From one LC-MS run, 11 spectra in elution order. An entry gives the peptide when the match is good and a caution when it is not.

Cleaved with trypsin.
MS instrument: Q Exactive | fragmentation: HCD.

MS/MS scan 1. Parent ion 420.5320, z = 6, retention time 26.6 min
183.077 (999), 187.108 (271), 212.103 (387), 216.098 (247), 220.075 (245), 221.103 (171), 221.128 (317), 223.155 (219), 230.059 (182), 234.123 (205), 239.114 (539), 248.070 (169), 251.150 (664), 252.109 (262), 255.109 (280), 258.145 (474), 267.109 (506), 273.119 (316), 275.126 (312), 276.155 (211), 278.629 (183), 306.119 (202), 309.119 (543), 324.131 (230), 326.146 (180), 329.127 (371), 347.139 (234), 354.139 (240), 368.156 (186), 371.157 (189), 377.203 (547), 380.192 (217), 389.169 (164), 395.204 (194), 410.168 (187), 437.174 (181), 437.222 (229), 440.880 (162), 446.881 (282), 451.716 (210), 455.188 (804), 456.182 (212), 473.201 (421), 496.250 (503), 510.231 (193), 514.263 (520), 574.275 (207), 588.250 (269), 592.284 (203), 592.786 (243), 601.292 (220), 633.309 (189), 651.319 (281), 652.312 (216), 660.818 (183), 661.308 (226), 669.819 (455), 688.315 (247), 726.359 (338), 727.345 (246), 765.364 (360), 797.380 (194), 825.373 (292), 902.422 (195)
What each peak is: y2 (276.16), y3 (377.20), y4 (514.26), y5 (651.32), y6 (765.36), y7 (902.42), y7²⁺ (451.72), y10²⁺ (601.29), y11²⁺ (669.82), y11³⁺ (446.88), y12²⁺ (726.36), b5 (473.20), y2-H2O (258.15), y4-H2O (496.25), y5-H2O (633.31), y10-H2O²⁺ (592.28), y11-H2O²⁺ (660.82), y11-NH3²⁺ (661.31), b2-H2O (183.08), b4-H2O (354.14), b5-H2O (455.19), internal SV (187.11), internal NT (216.10), internal C(cam)S-CO (220.08), internal HT-H2O (221.10), internal LH-CO (223.16), internal C(cam)S-H2O (230.06), internal HT (239.11), internal C(cam)S (248.07), internal LH (251.15), internal HN (252.11), internal GNT-H2O (255.11), internal HE (267.11), internal GNT (273.12), internal HH (275.13), internal HEG-H2O (306.12), internal HEG (324.13), internal C(cam)SV-H2O (329.13), internal C(cam)SV (347.14), internal HTE (368.16), internal LHE (380.19), internal HNH (389.17), y10-H2O²⁺ M+1 (592.79)
Peptide call: EAGNTFTC(cam)SVLHEGLHNHHTEK
Probability: 0.90

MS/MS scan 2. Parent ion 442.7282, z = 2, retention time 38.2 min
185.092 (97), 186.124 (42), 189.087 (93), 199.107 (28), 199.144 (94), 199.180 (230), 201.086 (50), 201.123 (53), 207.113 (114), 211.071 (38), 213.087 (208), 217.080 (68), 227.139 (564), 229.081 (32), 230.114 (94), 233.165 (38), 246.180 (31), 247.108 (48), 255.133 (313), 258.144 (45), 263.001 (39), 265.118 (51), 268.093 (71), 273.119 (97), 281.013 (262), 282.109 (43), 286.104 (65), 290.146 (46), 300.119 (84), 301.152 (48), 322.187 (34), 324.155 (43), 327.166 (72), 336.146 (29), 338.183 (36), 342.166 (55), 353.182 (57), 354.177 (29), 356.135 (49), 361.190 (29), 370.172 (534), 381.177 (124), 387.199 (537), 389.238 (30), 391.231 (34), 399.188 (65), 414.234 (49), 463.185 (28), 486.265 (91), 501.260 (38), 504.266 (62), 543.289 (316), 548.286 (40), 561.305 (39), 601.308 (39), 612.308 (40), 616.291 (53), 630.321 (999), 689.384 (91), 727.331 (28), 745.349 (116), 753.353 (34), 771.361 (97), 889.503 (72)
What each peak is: y2 (290.15), y3 (387.20), y4 (486.27), y5 (543.29), y6 (630.32), y7 (745.35), b2 (255.13), b3 (342.17), b4 (399.19), y2-NH3 (273.12), y3-NH3 (370.17), y6-H2O (612.31), y7-H2O (727.33), b3-H2O (324.16), b4-H2O (381.18), a2 (227.14), internal PD-CO (185.09), internal PD (213.09)
Peptide call: (+26)-LDSGVPDR
Probability: 0.85

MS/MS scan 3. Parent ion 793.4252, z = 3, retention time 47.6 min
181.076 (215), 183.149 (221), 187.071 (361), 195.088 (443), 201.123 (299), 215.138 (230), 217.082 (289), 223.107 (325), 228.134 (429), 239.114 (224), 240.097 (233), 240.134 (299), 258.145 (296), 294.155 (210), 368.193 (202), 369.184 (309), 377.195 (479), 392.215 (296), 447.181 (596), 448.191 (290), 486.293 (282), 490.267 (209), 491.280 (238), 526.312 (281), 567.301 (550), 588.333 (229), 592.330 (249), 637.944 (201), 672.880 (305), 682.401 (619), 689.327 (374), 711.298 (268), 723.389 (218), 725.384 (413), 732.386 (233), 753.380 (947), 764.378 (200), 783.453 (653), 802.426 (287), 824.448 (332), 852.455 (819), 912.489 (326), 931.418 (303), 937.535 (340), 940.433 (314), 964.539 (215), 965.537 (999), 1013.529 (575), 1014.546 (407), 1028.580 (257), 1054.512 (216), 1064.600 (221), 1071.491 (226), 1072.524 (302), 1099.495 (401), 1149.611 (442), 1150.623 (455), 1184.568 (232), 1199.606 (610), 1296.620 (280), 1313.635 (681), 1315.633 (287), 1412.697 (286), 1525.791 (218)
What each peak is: y4 (526.31), y6 (682.40), y7 (783.45), y8 (912.49), y9 (1013.53), y11 (1199.61), y12 (1313.64), y13 (1412.70), y14 (1525.79), b6 (567.30), b7 (753.38), b7²⁺ (377.20), b8 (852.46), b9 (965.54), b10 (1064.60), y12-NH3 (1296.62), b7-H2O²⁺ (368.19), a7 (725.38), a9 (937.54), internal APA (240.13), internal TGV (258.15)
Peptide call: GRAPANWVLVNGETETGVTLHR as its M+1 isotope
Probability: 0.99

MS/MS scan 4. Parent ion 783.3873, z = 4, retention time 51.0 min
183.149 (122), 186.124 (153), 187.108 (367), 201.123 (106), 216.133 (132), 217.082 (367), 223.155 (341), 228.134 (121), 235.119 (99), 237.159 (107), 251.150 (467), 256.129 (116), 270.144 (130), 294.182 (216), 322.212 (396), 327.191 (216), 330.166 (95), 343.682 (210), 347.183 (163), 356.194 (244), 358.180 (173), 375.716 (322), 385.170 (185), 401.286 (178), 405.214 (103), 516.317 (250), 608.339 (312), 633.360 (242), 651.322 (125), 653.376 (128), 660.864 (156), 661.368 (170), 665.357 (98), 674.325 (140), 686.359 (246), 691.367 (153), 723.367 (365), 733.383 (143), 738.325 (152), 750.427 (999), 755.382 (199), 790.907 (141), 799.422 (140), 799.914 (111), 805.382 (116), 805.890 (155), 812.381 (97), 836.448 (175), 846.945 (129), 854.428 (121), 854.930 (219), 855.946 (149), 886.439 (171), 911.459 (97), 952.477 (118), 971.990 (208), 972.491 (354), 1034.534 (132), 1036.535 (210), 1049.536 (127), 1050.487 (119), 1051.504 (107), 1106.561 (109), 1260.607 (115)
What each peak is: y3 (401.29), y4 (516.32), y5 (653.38), y5²⁺ (327.19), y6 (750.43), y6²⁺ (375.72), y8 (952.48), y9 (1049.54), y10 (1106.56), b2 (251.15), b14²⁺ (805.38), b15²⁺ (854.93), b16²⁺ (911.46), b3-H2O (347.18), a2 (223.16), b14²⁺ M+1 (805.89)
Peptide call: HLNVFEGEQVNRGEVISDGPSDPHDILR as its M+1 isotope
Probability: 0.60
Other candidates: HLNVFEGEQVN(deam)RGEVISDGPSDPHDILR - 0.10

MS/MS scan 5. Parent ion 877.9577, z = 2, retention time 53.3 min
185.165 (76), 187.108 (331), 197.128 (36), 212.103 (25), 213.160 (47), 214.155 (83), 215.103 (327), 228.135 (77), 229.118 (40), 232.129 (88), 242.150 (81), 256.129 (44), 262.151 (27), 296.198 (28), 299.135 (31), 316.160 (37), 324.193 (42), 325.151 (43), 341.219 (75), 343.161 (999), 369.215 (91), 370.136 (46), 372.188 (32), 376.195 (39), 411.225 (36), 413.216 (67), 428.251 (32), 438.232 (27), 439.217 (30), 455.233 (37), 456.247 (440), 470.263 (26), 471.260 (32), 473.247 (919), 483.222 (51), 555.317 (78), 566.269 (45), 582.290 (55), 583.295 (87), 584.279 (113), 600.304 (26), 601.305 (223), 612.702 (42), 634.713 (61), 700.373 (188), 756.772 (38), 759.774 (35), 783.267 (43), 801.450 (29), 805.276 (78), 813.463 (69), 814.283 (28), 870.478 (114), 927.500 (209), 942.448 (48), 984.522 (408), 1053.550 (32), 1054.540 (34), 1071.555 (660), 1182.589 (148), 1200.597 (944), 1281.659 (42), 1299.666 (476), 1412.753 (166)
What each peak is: y7 (813.46), y8 (870.48), y10 (1071.56), y12 (1299.67), y13 (1412.75), b4 (343.16), b5 (456.25), y10-H2O (1053.55), y12-H2O (1281.66), b4-H2O (325.15), a5 (428.25)
Peptide call: GEVGLLDNSGGVIYAYK
Probability: 0.55

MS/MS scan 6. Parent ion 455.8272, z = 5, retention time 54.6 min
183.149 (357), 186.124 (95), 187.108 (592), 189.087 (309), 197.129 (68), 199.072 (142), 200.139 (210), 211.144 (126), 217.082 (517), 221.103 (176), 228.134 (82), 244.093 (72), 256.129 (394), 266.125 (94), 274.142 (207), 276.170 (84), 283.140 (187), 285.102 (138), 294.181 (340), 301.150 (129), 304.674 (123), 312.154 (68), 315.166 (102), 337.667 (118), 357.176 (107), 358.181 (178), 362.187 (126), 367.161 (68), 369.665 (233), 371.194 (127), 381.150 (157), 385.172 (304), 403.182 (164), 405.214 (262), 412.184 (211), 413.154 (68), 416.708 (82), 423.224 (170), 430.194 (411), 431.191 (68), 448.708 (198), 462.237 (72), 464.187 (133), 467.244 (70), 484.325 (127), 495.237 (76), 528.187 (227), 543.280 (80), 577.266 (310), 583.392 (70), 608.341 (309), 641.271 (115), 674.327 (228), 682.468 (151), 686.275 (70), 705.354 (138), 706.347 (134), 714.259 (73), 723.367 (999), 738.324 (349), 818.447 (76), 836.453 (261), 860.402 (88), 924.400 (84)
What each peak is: y2 (294.18), y3 (423.22), y5 (608.34), y5²⁺ (304.67), y6 (723.37), y6²⁺ (362.19), y7 (836.45), b2 (187.11), b3 (274.14), b4 (403.18), y2-H2O (276.17), y3-H2O (405.21), y6-H2O (705.35), y6-NH3 (706.35), y7-H2O (818.45), b3-H2O (256.13), b4-H2O (385.17), internal N(deam)GK (301.15), internal GKE (315.17), internal PIM(ox) (358.18), internal HQD (381.15), internal N(deam)GKE (430.19), internal GKEF (462.24), internal PIM(ox)H (495.24), internal M(ox)HQD (528.19), internal PIM(ox)HQD (738.32)
Peptide call: SVSELPIM(ox)HQDWLN(deam)GKEFK
Probability: 0.70
Other candidates: SVSELPIMHQDW(ox)LN(deam)GKEFK - 0.15
The doubt is over which residue is modified.

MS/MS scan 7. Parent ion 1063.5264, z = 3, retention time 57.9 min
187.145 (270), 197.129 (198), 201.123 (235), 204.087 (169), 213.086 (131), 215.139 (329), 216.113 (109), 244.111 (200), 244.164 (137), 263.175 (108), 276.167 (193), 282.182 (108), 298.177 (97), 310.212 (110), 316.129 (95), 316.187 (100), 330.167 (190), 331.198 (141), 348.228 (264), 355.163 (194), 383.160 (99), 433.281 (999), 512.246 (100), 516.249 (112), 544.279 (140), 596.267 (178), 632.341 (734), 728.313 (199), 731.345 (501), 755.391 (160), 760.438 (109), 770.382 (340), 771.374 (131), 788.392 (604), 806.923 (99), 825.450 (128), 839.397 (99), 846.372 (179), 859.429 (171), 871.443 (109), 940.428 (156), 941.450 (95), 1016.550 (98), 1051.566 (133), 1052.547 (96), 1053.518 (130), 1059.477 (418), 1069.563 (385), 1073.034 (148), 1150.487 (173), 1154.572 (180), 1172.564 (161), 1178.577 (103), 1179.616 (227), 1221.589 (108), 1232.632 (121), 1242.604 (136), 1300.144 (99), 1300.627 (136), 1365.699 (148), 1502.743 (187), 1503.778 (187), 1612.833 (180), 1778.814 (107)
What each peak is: y2 (244.16), y3 (331.20), y6 (632.34), y7 (760.44), y9 (1016.55), y10 (1179.62), y11 (1365.70), y12 (1502.74), y21²⁺ (1221.59), y23²⁺ (1300.63), b2 (215.14), b2-H2O (197.13), b3-H2O (310.21), a2 (187.15), internal TIT-H2O (298.18), internal TIT (316.19)
Peptide call: ITITC(cam)SASSSISSN(deam)YLHWYQQKPGFSPK
Probability: 0.55
Other candidates: ITITC(cam)SASSSISSNYLHWYQQKPGFSPK as its M+1 isotope - 0.35
Deamidation and a 13C precursor both add about 1 Da.

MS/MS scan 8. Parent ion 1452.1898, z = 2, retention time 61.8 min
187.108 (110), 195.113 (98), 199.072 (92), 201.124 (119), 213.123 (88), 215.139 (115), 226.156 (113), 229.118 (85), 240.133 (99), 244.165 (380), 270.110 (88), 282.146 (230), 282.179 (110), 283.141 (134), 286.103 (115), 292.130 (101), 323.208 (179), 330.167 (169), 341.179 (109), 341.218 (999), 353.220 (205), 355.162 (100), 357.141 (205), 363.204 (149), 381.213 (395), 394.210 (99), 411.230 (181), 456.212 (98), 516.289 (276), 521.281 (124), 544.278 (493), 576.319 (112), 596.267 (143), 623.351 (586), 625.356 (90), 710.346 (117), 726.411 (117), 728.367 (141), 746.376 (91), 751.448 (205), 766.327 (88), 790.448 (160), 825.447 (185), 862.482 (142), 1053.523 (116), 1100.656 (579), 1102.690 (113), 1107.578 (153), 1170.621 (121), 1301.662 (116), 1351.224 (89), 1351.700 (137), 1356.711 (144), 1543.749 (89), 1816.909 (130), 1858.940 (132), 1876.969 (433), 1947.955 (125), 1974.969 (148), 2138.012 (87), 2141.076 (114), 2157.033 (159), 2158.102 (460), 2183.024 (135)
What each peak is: y2 (244.17), y3 (341.22), y6 (623.35), y7 (751.45), y10 (1170.62), y11 (1356.71), y15 (1816.91), y17 (1974.97), y18 (2138.01), b7 (766.33), y2-H2O (226.16), y3-H2O (323.21), y8-NH3 (862.48), b3-H2O (270.11), b4-H2O (357.14), b5-H2O (456.21), internal PGQ (283.14)
Peptide call: ASESVEYYGTSLMQ(deam)WYQQKPGQPPK
Probability: 0.80

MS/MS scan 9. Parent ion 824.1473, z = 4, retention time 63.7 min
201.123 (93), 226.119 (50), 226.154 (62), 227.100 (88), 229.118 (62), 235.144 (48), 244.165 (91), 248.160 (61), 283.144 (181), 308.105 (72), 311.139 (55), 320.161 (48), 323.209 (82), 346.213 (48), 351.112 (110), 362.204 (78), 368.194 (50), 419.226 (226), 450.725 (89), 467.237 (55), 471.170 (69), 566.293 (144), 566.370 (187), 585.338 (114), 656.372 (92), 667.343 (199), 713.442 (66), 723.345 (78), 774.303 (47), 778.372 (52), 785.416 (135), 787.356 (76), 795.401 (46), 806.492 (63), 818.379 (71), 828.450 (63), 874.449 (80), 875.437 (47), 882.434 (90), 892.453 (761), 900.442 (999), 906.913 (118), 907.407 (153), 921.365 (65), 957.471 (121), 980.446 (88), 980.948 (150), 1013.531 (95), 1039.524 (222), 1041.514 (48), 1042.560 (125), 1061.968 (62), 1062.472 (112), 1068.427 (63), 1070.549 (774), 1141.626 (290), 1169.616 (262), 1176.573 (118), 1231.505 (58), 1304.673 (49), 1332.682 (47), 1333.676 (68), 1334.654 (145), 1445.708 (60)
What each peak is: y2 (248.16), y4 (362.20), y5 (419.23), y6 (566.29), y7 (667.34), b2 (201.12), b5 (585.34), b6 (656.37), b7 (785.42), b8 (900.44), b8²⁺ (450.73), b9 (1013.53), b10 (1070.55), b11 (1169.62), b12 (1332.68), b8-H2O (882.43), a10 (1042.56), a11 (1141.63), internal VE (229.12), internal C(cam)F (308.11), internal GVY (320.16), internal YC(cam)F (471.17), b12 M+1 (1333.68)
Peptide call: ISRVEAEDLGVYYC(cam)FQASHFPRTFGGGTK as its M+1 isotope
Probability: 0.75
Other candidates: ISRVEAEDLGVYYC(cam)FQ(deam)ASHFPRTFGGGTK - 0.15
Deamidation and a 13C precursor both add about 1 Da.

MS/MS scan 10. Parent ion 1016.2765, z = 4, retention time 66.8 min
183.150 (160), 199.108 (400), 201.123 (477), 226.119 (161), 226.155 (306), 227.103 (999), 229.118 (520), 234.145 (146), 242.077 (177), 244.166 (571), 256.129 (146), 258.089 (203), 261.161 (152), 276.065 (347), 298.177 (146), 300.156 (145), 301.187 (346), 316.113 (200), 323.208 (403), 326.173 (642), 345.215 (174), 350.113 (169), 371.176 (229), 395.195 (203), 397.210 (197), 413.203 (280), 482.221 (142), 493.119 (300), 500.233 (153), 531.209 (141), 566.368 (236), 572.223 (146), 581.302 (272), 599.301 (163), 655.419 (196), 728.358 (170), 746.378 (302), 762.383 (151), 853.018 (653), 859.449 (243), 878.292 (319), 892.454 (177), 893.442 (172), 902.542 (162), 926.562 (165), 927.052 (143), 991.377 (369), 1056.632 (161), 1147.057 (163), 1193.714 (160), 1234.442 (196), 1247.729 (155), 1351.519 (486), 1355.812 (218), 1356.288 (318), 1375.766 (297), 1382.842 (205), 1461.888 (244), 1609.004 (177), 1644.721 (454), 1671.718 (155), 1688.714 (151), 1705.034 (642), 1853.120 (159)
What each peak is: y2 (244.17), y3 (345.22), y16²⁺ (927.05), y24²⁺ (1356.29), b2 (276.07), b4 (493.12), b7 (878.29), b8 (991.38), b11 (1351.52), y2-H2O (226.16), b10-H2O (1234.44)
Peptide call: DC(cam)GC(cam)KPC(cam)IC(cam)TVPEVSSVFIFPPKPK(cm)DVLTITLTPK
Probability: 0.15
Other candidates: DC(cam)GC(cam)KPC(cam)IC(cam)TVPEVSSVFIFPPK(cm)PKDVLTITLTPK - 0.15
The doubt is over which residue is modified.

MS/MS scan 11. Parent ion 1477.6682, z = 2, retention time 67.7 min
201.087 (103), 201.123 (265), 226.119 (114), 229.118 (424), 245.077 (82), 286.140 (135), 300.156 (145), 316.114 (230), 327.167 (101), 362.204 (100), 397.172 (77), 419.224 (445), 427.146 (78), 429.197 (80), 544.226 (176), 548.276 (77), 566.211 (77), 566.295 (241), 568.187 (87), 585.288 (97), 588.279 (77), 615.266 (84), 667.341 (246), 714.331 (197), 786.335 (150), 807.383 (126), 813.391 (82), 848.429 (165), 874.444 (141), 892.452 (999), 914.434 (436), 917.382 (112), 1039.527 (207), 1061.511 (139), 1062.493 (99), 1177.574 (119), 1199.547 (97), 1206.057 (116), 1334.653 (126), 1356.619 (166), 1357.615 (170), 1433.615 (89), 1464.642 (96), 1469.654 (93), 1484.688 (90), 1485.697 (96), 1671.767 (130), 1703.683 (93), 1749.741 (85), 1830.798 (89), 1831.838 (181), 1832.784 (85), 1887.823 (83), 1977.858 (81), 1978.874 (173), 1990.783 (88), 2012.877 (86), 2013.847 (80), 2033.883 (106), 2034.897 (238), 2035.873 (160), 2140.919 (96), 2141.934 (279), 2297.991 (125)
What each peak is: none
Peptide call: unknown